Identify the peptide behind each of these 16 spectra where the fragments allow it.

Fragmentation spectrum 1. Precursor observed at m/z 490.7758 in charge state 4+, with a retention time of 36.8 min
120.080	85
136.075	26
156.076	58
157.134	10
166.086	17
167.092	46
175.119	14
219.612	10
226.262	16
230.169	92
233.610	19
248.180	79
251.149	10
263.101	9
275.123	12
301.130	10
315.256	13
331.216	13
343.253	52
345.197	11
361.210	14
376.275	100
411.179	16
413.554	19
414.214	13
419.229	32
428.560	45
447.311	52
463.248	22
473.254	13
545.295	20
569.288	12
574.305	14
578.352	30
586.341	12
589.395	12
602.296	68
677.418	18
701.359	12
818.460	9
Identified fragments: 120.080 -> imm. F, 230.169 -> cleaved tag, 315.256 -> a1, 343.253 -> b1, 376.275 -> y1, 428.560 -> b8³⁺, 447.311 -> y2, 545.295 -> b7²⁺, 578.352 -> y3, 589.395 -> b3, 677.418 -> y4, 818.460 -> b5
Ranking: {"[+229.1629]-IFVNDDRH[+57.0215]VMAK[+229.1629]": 0.90}
Protein's organism: Homo sapiens

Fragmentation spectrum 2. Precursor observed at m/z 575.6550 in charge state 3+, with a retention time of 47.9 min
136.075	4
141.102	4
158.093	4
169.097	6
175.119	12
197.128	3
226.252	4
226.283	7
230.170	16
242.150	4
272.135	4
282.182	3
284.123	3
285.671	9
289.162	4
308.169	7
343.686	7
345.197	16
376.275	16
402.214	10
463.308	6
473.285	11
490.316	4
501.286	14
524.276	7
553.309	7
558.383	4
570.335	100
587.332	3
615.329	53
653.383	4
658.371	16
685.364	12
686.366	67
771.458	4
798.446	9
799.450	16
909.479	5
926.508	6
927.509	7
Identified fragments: 141.102 -> internal PA-CO, 158.093 -> y1-NH3, 169.097 -> internal PA, 175.119 -> y1, 230.170 -> cleaved tag, 242.150 -> internal LQ, 272.135 -> y2-NH3, 282.182 -> internal PAL, 284.123 -> internal DPA, 285.671 -> y5²⁺, 289.162 -> y2, 345.197 -> b1, 402.214 -> b2, 473.285 -> y4, 501.286 -> b3, 553.309 -> y5-NH3, 570.335 -> y5, 587.332 -> a4, 615.329 -> b4, 658.371 -> a5, 685.364 -> y6, 686.366 -> b5, 771.458 -> a6, 798.446 -> y7, 799.450 -> b6, 909.479 -> y8-NH3, 926.508 -> y8, 927.509 -> b7
Ranking: {"[+229.1629]-N[+0.9840]GVNALQLDPALNR": 0.99}
Protein's organism: Homo sapiens

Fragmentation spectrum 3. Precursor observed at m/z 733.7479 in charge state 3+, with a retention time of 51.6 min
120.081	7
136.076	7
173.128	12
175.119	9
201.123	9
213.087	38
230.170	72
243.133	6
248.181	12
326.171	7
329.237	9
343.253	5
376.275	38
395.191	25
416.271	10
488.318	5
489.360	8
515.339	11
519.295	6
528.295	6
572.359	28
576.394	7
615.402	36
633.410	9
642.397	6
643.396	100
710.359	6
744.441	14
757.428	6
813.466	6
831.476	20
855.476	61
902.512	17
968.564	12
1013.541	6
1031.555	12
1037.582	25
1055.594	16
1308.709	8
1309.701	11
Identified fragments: none
Ranking: none found

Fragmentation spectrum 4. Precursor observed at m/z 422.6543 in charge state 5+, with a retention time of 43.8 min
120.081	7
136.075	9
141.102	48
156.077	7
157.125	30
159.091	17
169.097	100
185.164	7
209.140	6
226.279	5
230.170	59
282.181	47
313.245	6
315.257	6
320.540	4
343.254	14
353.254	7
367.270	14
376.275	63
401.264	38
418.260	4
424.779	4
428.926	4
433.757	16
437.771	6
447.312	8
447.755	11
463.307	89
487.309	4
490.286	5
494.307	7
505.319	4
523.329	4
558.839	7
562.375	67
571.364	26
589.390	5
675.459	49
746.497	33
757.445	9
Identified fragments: 159.091 -> imm. W, 230.170 -> cleaved tag, 315.257 -> a1, 343.254 -> b1, 367.270 -> y2²⁺, 376.275 -> y1, 424.779 -> y3²⁺, 447.755 -> b5²⁺, 523.329 -> y5²⁺, 558.839 -> y6²⁺, 571.364 -> b3, 757.445 -> b4
Ranking: {"[+229.1629]-ILDWHVANT[-18.0106]DK[+229.1629]K[+229.1629]": 0.75, "[+229.1629]-ILDWHVANTD[-18.0106]K[+229.1629]K[+229.1629]": 0.10}
Too few site-determining ions to place the modification firmly.
Protein's organism: Homo sapiens

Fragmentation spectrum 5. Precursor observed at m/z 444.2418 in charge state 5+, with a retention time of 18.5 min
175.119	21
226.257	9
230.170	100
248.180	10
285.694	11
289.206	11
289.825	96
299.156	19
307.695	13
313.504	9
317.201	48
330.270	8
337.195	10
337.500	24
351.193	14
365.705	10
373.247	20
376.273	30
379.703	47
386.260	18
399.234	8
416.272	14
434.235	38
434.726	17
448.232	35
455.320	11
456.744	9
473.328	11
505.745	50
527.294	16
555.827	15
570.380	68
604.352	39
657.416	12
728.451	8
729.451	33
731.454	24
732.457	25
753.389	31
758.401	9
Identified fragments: 175.119 -> y1, 230.170 -> cleaved tag, 299.156 -> b6³⁺, 337.500 -> b7³⁺, 351.193 -> b4²⁺, 379.703 -> b5²⁺, 399.234 -> y3-NH3, 448.232 -> b6²⁺, 505.745 -> b7²⁺, 527.294 -> y4, 555.827 -> y7²⁺, 604.352 -> y8²⁺, 753.389 -> y6, 758.401 -> b5
Ranking: {"[+229.1629]-RGEEGHDPK[+229.1629]EPE[-18.0106]QLR": 0.65, "[+229.1629]-RGEEGHDPK[+229.1629]E[-18.0106]PEQLR": 0.25}
Too few site-determining ions to place the modification firmly.
Protein's organism: Homo sapiens

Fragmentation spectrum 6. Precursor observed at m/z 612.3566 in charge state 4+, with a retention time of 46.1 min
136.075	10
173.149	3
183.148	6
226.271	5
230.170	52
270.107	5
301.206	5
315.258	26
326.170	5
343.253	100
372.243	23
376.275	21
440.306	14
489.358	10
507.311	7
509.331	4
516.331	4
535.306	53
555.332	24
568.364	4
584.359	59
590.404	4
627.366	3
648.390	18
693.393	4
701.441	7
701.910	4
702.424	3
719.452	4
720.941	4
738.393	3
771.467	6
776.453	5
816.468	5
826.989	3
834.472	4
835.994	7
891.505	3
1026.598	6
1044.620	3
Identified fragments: none
Ranking: none found

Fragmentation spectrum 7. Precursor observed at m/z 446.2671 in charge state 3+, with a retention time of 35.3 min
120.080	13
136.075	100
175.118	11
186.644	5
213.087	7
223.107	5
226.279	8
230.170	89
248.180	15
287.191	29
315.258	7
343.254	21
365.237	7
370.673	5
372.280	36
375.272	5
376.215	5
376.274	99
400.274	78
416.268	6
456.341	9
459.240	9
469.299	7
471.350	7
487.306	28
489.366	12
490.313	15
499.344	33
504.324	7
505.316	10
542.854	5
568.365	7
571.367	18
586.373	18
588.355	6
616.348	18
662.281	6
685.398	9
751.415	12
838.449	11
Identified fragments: 136.075 -> imm. Y, 213.087 -> internal T[-18.0106]E, 230.170 -> cleaved tag, 287.191 -> b1, 372.280 -> a2, 376.215 -> y4²⁺, 376.274 -> y1, 400.274 -> b2, 471.350 -> a3, 487.306 -> y2-H2O, 499.344 -> b3, 505.316 -> y2, 568.365 -> b4-H2O, 586.373 -> b4, 588.355 -> y3, 751.415 -> y4, 838.449 -> y5
Ranking: {"[+229.1629]-GIVSYT[-18.0106]EK[+229.1629]": 0.60, "[+229.1629]-GIVSYTE[-18.0106]K[+229.1629]": 0.30}
Too few site-determining ions to place the modification firmly.
Protein's organism: Homo sapiens

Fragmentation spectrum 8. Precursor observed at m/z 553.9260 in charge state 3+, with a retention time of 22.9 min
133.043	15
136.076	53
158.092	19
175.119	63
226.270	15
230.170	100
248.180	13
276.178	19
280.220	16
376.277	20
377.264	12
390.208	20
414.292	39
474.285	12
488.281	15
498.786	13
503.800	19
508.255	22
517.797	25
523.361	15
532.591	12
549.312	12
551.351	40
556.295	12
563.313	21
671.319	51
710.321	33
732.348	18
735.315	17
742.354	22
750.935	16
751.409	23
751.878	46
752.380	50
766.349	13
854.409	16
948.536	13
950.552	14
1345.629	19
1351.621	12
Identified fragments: 136.076 -> imm. Y, 158.092 -> y1-NH3, 175.119 -> y1, 230.170 -> cleaved tag, 390.208 -> y3, 532.591 -> prec-CH4SO³⁺, 556.295 -> b3-CH4SO, 671.319 -> b4-CH4SO, 735.315 -> b4, 742.354 -> b5-CH4SO, 766.349 -> y6-NH3, 854.409 -> y7
Ranking: {"[+229.1629]-EM[+15.9949]NDAAT[-18.0106]FYTNR": 0.30}

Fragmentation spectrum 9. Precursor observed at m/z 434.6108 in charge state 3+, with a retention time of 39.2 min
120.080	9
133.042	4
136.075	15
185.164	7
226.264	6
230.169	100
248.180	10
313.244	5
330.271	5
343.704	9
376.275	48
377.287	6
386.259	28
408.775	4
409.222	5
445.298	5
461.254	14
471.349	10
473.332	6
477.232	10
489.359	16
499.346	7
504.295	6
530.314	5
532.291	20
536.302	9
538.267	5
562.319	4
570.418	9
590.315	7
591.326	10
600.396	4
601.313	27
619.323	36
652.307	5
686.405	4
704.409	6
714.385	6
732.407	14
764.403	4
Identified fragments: none
Ranking: not identified

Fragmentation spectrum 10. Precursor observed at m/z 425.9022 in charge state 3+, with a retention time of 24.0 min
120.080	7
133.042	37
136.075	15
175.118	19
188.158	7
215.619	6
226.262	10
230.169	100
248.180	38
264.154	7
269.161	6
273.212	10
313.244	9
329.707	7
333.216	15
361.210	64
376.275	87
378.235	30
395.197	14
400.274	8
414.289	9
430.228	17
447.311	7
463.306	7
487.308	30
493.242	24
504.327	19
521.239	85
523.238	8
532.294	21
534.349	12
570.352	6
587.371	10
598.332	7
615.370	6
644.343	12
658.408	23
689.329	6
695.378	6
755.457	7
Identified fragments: 133.042 -> imm. C(cam), 230.169 -> cleaved tag, 329.707 -> y4²⁺, 333.216 -> a1, 361.210 -> b1, 376.275 -> y1, 378.235 -> y5²⁺, 487.308 -> y2-NH3, 493.242 -> a2, 521.239 -> b2, 587.371 -> y3, 658.408 -> y4, 689.329 -> b4, 755.457 -> y5
Ranking: {"[+229.1629]-MC[+57.0215]PAT[-18.0106]QK[+229.1629]": 0.90}
Protein's organism: Homo sapiens

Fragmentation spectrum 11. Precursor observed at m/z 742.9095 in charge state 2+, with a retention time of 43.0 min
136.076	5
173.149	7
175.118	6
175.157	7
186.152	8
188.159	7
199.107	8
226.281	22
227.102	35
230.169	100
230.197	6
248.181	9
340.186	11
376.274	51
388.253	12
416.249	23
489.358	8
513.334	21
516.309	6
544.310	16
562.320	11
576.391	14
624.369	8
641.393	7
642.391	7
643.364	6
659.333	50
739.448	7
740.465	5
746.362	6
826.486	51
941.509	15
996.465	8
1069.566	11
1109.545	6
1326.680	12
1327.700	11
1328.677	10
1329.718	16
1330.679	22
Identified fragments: 136.076 -> imm. Y, 230.169 -> cleaved tag, 376.274 -> y1, 388.253 -> a1, 416.249 -> b1, 489.358 -> y2, 516.309 -> a2, 544.310 -> b2, 576.391 -> y3, 659.333 -> b3, 739.448 -> y4, 746.362 -> b4, 826.486 -> y5, 941.509 -> y6, 996.465 -> b6, 1069.566 -> y7, 1109.545 -> b7
Ranking: {"[+229.1629]-WQN[+0.9840]SYSIK[+229.1629]": 0.99}

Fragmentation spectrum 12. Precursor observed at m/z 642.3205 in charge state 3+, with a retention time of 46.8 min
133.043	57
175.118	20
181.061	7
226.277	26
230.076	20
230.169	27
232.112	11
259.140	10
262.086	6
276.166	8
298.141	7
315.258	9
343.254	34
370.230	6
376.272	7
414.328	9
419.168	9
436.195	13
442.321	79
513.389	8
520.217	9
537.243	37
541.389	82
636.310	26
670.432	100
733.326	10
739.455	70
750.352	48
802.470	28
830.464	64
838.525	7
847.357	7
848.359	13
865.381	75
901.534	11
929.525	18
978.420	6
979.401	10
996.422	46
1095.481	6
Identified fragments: 133.043 -> imm. C(cam), 175.118 -> y1, 230.076 -> internal N[+0.9840]N, 230.169 -> cleaved tag, 259.140 -> y2-NH3, 262.086 -> internal TC[+57.0215], 276.166 -> y2, 315.258 -> a1, 343.254 -> b1, 414.328 -> a2, 419.168 -> y3-NH3, 436.195 -> y3, 442.321 -> b2, 513.389 -> a3, 520.217 -> y4-NH3, 537.243 -> y4, 541.389 -> b3, 636.310 -> y5, 670.432 -> b4, 733.326 -> y6-NH3, 750.352 -> y6, 802.470 -> a5, 830.464 -> b5, 848.359 -> y7-NH3, 865.381 -> y7, 901.534 -> a6, 929.525 -> b6, 978.420 -> y8-H2O, 979.401 -> y8-NH3, 996.422 -> y8, 1095.481 -> y9
Ranking: {"[+229.1629]-LVVEC[+57.0215]VMN[+0.9840]NVTC[+57.0215]TR": 0.98}
Protein's organism: Homo sapiens

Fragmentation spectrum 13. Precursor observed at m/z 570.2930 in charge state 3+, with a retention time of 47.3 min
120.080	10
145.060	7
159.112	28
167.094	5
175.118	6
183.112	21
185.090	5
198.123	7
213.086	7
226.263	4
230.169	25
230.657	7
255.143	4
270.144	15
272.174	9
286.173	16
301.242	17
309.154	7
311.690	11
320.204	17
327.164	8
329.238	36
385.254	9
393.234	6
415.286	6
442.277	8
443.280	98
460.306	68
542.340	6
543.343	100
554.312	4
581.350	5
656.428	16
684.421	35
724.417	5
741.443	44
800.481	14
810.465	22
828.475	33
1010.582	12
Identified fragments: 120.080 -> imm. F, 175.118 -> y1, 230.169 -> cleaved tag, 393.234 -> b1, 581.350 -> y4
Ranking: {"[+229.1629]-YPGSTFMDH[+57.0215]VLR": 0.40}

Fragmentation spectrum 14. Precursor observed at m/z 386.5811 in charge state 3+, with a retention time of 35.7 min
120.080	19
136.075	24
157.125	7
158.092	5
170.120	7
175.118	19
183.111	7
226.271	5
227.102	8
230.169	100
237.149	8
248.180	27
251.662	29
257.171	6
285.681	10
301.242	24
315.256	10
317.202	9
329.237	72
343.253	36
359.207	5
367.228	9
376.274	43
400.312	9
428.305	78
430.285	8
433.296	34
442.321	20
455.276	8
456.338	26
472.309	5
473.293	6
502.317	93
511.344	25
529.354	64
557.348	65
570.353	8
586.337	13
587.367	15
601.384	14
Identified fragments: 230.169 -> cleaved tag, 251.662 -> y3²⁺, 301.242 -> a1, 329.237 -> b1, 376.274 -> y1, 400.312 -> a2, 428.305 -> b2, 502.317 -> y3, 529.354 -> a3, 557.348 -> b3, 601.384 -> y4
Ranking: {"[+229.1629]-VVEVGS[-18.0106]K[+229.1629]": 0.85}
Protein's organism: Homo sapiens

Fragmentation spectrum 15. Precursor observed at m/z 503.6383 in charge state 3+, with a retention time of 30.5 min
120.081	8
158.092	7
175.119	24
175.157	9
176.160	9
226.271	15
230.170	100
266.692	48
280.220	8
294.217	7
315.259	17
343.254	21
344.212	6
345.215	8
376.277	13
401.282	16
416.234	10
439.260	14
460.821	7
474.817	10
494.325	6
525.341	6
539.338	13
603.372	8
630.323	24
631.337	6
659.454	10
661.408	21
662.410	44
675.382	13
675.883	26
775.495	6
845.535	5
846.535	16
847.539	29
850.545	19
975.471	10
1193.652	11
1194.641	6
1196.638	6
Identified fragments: 120.081 -> imm. F, 158.092 -> y1-NH3, 175.119 -> y1, 230.170 -> cleaved tag, 294.217 -> b1²⁺, 401.282 -> b3²⁺, 474.817 -> b4²⁺, 539.338 -> b5²⁺, 603.372 -> b6²⁺
Ranking: {"[+229.1629]-K[+229.1629]LTFEQQR selected as M+1": 0.90}
Protein's organism: Homo sapiens

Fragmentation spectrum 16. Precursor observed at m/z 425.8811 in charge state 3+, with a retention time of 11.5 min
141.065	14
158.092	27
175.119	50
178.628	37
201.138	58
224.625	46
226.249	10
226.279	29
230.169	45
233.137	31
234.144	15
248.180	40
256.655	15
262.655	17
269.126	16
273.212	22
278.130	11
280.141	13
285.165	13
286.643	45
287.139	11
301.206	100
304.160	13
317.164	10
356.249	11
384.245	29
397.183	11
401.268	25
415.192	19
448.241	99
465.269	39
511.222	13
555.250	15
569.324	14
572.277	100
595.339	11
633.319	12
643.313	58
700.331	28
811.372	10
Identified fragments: 141.065 -> internal GT[-18.0106], 158.092 -> y1-NH3, 175.119 -> y1, 230.169 -> cleaved tag, 269.126 -> internal GT[-18.0106]Q, 273.212 -> a1, 278.130 -> y5-NH3²⁺, 286.643 -> y5²⁺, 301.206 -> b1, 304.160 -> y2, 384.245 -> b2-CH4SO, 415.192 -> y3-NH3, 448.241 -> b2, 555.250 -> y5-NH3, 569.324 -> b4-CH4SO, 572.277 -> y5, 633.319 -> b4, 643.313 -> y6, 700.331 -> y7, 811.372 -> y8-NH3
Ranking: {"[+229.1629]-AM[+15.9949]QGAGT[-18.0106]QER": 0.85}
Protein's organism: Homo sapiens

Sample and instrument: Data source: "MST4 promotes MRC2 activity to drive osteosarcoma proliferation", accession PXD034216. The analysed material came from Homo sapiens. Conditions of this sample: strain: SaOS-2; material: osteosarcoma cells; tmt mix: MST4 overexpression and empty vector control, three replicates each. Protease for the digest: trypsin. The measurements used Orbitrap Fusion as the mass spectrometer and HCD for fragmentation.